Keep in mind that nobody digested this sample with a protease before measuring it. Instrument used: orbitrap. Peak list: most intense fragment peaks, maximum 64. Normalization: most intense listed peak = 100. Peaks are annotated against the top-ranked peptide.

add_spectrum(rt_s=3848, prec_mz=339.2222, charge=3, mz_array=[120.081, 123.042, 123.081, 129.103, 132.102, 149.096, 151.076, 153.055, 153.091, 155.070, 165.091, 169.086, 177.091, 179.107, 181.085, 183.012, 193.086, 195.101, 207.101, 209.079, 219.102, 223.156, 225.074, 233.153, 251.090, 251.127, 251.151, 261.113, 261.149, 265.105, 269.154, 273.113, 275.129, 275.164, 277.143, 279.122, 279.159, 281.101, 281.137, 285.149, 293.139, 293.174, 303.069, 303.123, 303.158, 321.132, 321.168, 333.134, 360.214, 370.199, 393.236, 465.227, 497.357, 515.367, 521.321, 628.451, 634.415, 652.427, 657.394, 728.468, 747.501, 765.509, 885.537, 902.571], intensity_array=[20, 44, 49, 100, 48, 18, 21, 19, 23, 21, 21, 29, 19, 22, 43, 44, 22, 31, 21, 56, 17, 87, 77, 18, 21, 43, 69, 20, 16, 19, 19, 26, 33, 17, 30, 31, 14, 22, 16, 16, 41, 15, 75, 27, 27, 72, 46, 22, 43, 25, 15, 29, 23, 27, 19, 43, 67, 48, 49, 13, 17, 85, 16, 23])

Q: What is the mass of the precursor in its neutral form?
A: The m/z less the proton mass (1.00728), all multiplied by 3, is 1014.645 Da.

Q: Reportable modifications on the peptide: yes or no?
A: No, nothing to report.

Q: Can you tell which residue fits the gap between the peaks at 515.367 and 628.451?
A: For a gap of 113.084, the match is leucine or isoleucine (L/I), with residue mass 113.084.

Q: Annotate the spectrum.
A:
| m/z | ion |
|---|---|
| 132.102 | y(1)+ |
| 515.367 | y(4)+ |
| 628.451 | y(5)+ |
| 765.509 | y(6)+ |
| 251.151 | b(2)+ |
| 657.394 | b(5)+ |
| 497.357 | y(4)-H2O+ |
| 370.199 | b(3)-H2O+ |
| 223.156 | a(2)+ |
| 360.214 | a(3)+ |

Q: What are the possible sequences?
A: HLHLRVKL 99%

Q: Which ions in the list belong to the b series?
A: b2 and b5.

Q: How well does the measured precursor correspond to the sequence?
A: The m/z should be 339.2223 in theory, so the error is -0.3 ppm.